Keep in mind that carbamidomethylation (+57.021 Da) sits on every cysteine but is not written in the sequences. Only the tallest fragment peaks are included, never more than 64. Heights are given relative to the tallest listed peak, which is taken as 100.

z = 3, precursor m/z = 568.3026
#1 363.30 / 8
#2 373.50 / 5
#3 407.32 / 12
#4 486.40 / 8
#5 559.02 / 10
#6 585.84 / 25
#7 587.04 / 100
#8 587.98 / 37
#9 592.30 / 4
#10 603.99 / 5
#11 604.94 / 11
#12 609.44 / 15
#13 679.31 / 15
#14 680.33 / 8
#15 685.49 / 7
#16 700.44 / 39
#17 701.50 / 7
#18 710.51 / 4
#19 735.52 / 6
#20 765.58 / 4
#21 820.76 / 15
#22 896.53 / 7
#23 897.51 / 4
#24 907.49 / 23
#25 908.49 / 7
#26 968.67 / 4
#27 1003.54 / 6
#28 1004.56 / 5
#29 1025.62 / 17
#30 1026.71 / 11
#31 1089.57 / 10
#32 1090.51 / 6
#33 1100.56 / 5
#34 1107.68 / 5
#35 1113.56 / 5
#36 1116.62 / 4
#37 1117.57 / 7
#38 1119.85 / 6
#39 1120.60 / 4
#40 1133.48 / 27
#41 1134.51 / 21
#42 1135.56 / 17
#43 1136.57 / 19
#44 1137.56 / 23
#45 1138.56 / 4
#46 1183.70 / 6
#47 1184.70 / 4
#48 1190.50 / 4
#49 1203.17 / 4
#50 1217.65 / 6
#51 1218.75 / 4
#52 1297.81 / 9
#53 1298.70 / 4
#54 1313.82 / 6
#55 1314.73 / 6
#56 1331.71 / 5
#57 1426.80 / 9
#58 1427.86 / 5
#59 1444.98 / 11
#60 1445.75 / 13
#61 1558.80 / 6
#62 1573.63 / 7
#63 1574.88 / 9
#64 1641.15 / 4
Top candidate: M[Oxidation]IENASEVLITPLEK (0.99)
PTMs: oxidation on M1
Chemical formula: C74H127N17O26S
Precursor error: +0.0 ppm
Cleavages seen: 10 of 14
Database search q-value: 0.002
Protein: Rho GTPase-activating protein 26 (Arhgap26, Q6ZQ82)
Residues: 104-118
Species: Mus musculus
Precursor neutral mass: 1701.886 Da
Order taken from the database: M1-I2, T11-P12, E14-K15
Fragment matches: 896.53 is z8, 1025.62 is z9, 1183.70 is z11, 1297.81 is z12, 1426.80 is z13, 407.32 is c3, 592.30 is c5, 679.31 is c6, 907.49 is c8, 1133.48 is c10, 1331.71 is c12, 1444.98 is c13

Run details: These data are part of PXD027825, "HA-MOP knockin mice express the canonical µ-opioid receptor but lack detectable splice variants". Sample source (organism): Mus musculus. Sample conditions: material: brain HA immunoprecipitate, HA-MOP gel band; genotype: HA-MOP knock-in (HA-tagged Oprm1); treatment: morphine; dose: 30 mg/kg i.p; time: 30 min; extract: anti-HA immunoprecipitation, in-gel tryptic digest. Digestion protease: trypsin. MS2 spectra: ETD, acquired on LTQ Orbitrap Velos. Low-resolution MS/MS; allow 0.5 m/z on fragment masses.